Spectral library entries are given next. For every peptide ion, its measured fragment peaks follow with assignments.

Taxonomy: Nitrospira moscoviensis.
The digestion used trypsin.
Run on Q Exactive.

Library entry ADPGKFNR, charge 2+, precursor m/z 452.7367
```
70.066	1.000 imm. P
72.082	0.345
72.474	0.127
74.061	0.064
84.045	0.063
84.082	0.301 imm. K-17
86.097	0.357
102.056	0.049
110.072	0.262
120.082	0.067 imm. F
123.081	0.052
127.087	0.050
129.103	0.406
130.087	0.089
139.076	0.059
141.066	0.199
155.082	0.115
159.077	0.115 a(2)
169.086	0.054
175.119	0.123 y(1)
186.124	0.068
187.072	0.091 b(2)
199.097	0.060
207.063	0.052
209.079	0.107
219.150	0.066
225.073	0.388
239.090	0.076
251.102	0.559
253.106	0.077
267.121	0.114
283.117	0.089
283.177	0.054 internal-PGK
311.178	0.082 y(5)(2+)
359.703	0.480 y(6)(2+)
436.232	0.230 y(3)
456.257	0.121
564.325	0.115 y(4)
621.347	0.386 y(5)
718.400	0.171 y(6)
```
Conf.: near certain

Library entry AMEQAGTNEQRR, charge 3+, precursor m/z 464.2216
```
101.071	0.092 imm. Q
102.055	0.172 imm. E
104.053	0.124 imm. M
110.071	0.070
112.087	0.089 imm. R-17
127.086	1.000
129.065	0.143 internal-AG
129.102	0.183
136.075	0.101
147.112	0.108
158.092	0.075 y(1)-17
171.148	0.076
175.089	0.594 a(2)
175.118	0.368 y(1)
203.084	0.186 b(2)
223.062	0.099
240.096	0.172 internal-EQ-18
258.106	0.072 internal-EQ
288.201	0.166
329.153	0.068
333.187	0.081
359.027	0.107
360.027	0.152
361.024	0.282
376.642	0.066
430.718	0.204 y(7)(2+)
434.234	0.175
456.727	0.075
466.237	0.347 y(8)(2+)
512.749	0.066
521.753	0.218 y(9)-17(2+)
530.265	0.349 y(9)(2+)
577.272	0.062
585.781	0.198 y(10)-18(2+)
594.787	0.611 y(10)(2+)
601.327	0.068
642.281	0.120
660.304	0.114 y(11)(2+)
727.340	0.076
843.404	0.071 y(7)-17
```
Conf.: near certain

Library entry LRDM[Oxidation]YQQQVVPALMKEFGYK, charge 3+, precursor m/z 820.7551
```
169.098	0.302 internal-PA
170.060	0.143
175.120	0.217
183.149	0.118
191.118	0.460
197.129	0.120 internal-VP
219.114	0.468
240.098	0.162
257.125	0.195 internal-QQ
272.172	0.185
282.182	0.359 internal-PAL
348.157	0.279 b(5)(2+)
412.190	0.260 b(6)(2+)
476.221	0.273 b(7)(2+)
508.259	0.108 y(8)(2+)
514.269	0.193 y(4)
531.744	0.121 b(8)-17(2+)
532.253	0.153 b(4)
540.252	0.345 b(8)(2+)
553.349	0.394
592.315	0.186 y(10)(2+)
643.302	0.153 y(5)
652.350	0.198
670.362	0.128 internal-PALMKE
686.385	0.321
695.319	0.220 b(5)
771.407	0.217 y(6)
817.431	0.144
823.372	0.441 b(6)
902.446	0.182 y(7)
951.433	0.281 b(7)
986.507	0.112
1015.520	0.198 y(8)
1037.515	0.115
1079.492	0.308 b(8)
1086.572	0.266 y(9)
1114.583	0.135
1178.565	0.190 b(9)
1183.619	1.000 y(10)
1282.693	0.136 y(11)
```
Conf.: near certain

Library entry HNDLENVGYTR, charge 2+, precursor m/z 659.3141
```
110.071	1.000 imm. H
110.079	0.057
112.087	0.071 imm. R-17
129.102	0.097
133.060	0.067
155.081	0.054
175.118	0.377 y(1)
183.112	0.119
199.071	0.114
201.122	0.199 internal-DL-28
207.087	0.110
212.040	0.068
216.096	0.063
218.149	0.100
220.063	0.087
226.118	0.153
227.102	0.067
229.118	0.067 internal-DL
243.108	0.093
252.108	0.205 b(2)
272.170	0.056
286.138	0.055
297.154	0.090
298.139	0.093
312.176	0.080
343.160	0.077 internal-NDL
444.246	0.227
468.218	0.135
496.249	0.069 y(4)
512.287	0.066
583.330	0.143
682.390	0.063
683.397	0.080
693.323	0.089
709.357	0.069 y(6)
838.395	0.069 y(7)
951.481	0.130 y(8)
1066.508	0.145 y(9)
1180.557	0.170 y(10)
1181.545	0.101
```
Conf.: very likely